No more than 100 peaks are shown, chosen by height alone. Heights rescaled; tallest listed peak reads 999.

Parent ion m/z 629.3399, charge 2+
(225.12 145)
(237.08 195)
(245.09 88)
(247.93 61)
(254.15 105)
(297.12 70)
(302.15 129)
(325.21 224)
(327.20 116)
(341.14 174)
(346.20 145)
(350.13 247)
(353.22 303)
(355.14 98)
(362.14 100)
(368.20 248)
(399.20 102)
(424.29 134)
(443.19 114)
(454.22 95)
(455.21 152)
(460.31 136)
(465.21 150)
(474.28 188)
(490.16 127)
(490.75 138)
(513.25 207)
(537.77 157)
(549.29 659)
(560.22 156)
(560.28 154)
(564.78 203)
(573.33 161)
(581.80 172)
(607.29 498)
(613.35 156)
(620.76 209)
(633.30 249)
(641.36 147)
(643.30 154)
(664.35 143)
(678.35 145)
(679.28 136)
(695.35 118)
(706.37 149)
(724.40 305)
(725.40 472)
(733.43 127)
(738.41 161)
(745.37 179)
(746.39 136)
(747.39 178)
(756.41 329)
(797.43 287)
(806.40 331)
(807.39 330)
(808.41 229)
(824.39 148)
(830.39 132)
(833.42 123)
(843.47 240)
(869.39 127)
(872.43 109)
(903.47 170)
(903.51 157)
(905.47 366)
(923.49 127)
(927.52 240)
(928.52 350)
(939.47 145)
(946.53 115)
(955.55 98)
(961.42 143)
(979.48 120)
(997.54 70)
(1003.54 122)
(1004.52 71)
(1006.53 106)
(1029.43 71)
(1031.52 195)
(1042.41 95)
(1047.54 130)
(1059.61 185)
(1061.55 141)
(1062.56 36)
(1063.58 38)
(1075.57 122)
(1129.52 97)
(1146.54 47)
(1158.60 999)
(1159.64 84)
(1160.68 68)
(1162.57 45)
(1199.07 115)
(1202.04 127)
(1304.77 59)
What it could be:
- VPGVVGAEPFSAK (99%)
Mods: none
Calculated monoisotopic mass: 1256.6765 Da
Mass error: -8.9 ppm
Explained intensity: 19%
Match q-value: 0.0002
Protein: FRAS1-related extracellular matrix protein 2 (Frem2, Q6NVD0)
Location: 2502-2514
Protein's organism: Mus musculus
Order taken from the database: G6-A7, P9-K13
Ion assignments: 254.15: b3, 353.22: b4, 549.29: y5, 678.35: y6, 806.40: y8, 905.47: y9, 1004.52: y10, 1061.55: y11, 1158.60: y12

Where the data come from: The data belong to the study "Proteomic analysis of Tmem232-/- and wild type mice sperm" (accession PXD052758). Sampled organism(s): Mus musculus. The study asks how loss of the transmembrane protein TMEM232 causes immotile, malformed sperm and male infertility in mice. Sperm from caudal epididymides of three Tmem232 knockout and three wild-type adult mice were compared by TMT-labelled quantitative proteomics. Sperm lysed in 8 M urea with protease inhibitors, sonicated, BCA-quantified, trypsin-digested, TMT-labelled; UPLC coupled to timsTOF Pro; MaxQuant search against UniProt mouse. Digested with trypsin. Instrument used: timsTOF Pro. Note that fragments of known charge are reported as if singly charged.